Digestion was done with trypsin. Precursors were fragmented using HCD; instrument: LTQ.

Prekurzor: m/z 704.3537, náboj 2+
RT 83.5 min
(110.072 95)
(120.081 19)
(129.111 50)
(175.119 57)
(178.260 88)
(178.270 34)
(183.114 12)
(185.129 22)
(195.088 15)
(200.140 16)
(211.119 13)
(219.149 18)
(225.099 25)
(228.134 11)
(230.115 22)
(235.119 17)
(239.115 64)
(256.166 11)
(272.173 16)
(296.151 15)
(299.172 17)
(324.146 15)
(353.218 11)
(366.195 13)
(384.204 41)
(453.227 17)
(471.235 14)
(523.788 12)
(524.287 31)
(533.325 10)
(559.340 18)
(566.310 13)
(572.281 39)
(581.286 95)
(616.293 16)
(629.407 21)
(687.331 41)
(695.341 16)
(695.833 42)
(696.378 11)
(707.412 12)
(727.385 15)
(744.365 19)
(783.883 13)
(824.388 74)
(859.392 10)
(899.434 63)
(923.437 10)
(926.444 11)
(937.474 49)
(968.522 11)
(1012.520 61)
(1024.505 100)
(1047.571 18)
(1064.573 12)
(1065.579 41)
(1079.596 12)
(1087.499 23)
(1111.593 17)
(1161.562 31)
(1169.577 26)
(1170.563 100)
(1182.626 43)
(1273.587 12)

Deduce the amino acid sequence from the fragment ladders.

Precursor record: m/z 704.3537 | charge 2+ | neutral mass 1406.693 Da.

y series, read from the C-terminus, starting from water plus a proton (19.018):
y1 175.119: +156.101 = R
y3 453.227: +278.108 = a gap (could be D + Y, or F + M, in either order)
y4 616.293: +163.066 = Y
y5 687.331: +71.038 = A
y6 824.388: +137.057 = H
y7 937.474: +113.086 = L/I
y8 1024.505: +87.031 = S
y9 1161.562: +137.057 = H
Difference between MH+ and the last y ion: 246.14 = a gap (could be F + V, in either order)

b fragments, read from the N-terminus, starting with one proton (1.007):
b? 384.204: +383.197 = unidentified residues
b? 471.235: +87.031 = S

Together the steps give {246.14}HSLHAY{278.108}R, with each open stretch written as its mass. L is written for L/I.

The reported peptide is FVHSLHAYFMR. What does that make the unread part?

The gap of 246.14 is FV, calculated 246.137.
The gap of 278.108 is FM, calculated 278.109.
Calculated mass 1406.692 Da; observed 1406.693 Da.

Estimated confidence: 0.99
Fragment annotation:
ion	m/z
Imm-H	110.072
Imm-F	120.081
y1	175.119
a2	219.149
internal HS	225.099
b3-H2O	366.195
b3	384.204
y3	453.227
b4	471.235
b5-H2O	566.310
y9-H2O++	572.281
y9++	581.286
y4	616.293
y5	687.331
y6	824.388
y7	937.474
y8	1024.505
y9	1161.562